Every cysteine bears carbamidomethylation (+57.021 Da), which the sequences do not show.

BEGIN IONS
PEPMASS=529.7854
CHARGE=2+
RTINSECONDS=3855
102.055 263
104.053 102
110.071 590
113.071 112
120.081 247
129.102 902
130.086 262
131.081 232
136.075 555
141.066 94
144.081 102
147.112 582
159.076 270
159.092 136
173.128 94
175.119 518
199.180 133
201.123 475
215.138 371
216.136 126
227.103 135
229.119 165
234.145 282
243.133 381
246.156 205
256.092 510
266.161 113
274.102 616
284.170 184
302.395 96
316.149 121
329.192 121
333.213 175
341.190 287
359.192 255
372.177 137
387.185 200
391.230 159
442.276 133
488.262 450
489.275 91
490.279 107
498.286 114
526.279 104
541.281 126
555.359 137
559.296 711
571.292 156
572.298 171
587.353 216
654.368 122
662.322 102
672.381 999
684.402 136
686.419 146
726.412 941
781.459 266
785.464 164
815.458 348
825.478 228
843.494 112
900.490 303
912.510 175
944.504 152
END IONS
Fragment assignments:
110.071: Imm-H
120.081: Imm-F
129.102: y1-H2O
130.086: y1-NH3
131.081: a2
141.066: b2-H2O
147.112: y1
159.076: b2
201.123: int DI-CO
229.119: int DI
256.092: b3-H2O
266.161: y2-H2O
274.102: b3
284.170: y2
316.149: int SDI
341.190: y3
359.192: a4
387.185: b4
488.262: y4
559.296: y5
672.381: y6
785.464: y7
900.490: y8
Possible peptides:
* ASDILAFGHK 99%
Chemical formula: C48H75N13O14
Precursor mass error: +0.6 ppm
Cleavages seen: 8 of 9
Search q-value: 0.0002
Stretches of unproven order: A1-S2
Likely co-fragmented peptide: IEEVVLEAR/2 at m/z 529.30, with y1 175.119, b2 243.133, y2 246.156, b3 372.177, y5 587.353, y6 686.419, y7 815.458, y8 944.504

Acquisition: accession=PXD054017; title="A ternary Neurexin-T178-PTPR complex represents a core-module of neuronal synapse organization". The study's record names Mus musculus and Rattus norvegicus. Conditions of this sample: material: brain membrane fraction; treatment: none (input membranes); method: Q Exactive HF-X, HCD top25. Proteolysis: trypsin. Fragmentation technique: HCD.